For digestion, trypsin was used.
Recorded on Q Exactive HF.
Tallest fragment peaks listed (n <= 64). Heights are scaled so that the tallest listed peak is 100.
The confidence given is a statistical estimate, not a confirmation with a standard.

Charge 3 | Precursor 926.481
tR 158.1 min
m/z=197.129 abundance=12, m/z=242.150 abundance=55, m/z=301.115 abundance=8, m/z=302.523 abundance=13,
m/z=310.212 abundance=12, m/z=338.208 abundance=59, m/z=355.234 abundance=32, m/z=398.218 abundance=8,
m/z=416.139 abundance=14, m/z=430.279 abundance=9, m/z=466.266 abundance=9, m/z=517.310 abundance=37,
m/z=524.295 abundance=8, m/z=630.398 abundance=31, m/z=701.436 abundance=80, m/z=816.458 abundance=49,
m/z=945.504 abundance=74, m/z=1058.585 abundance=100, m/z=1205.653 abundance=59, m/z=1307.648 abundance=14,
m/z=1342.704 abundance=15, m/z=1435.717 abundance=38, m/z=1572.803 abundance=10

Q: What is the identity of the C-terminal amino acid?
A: Residue: arginine (R).

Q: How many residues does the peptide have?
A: The peptide has 25 residues.

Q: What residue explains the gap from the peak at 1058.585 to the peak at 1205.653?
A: Observed 147.068, residue mass 147.068, matched to phenylalanine (F).

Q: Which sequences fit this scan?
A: (-17.03)-QILQGDDIADRVQHFIEDAISGVVR
Chance of being right: 99%

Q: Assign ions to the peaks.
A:
m/z 197.129: a2
m/z 242.150: int LQ
m/z 301.115: int QGD
m/z 310.212: a3
m/z 338.208: b3
m/z 355.234: int ILQ
m/z 398.218: int HFI
m/z 416.139: int QGDD
m/z 430.279: y4
m/z 466.266: b4
m/z 517.310: y5
m/z 630.398: y6
m/z 701.436: y7
m/z 816.458: y8
m/z 945.504: y9
m/z 1058.585: y10
m/z 1205.653: y11
m/z 1307.648: b12
m/z 1342.704: y12
m/z 1435.717: b13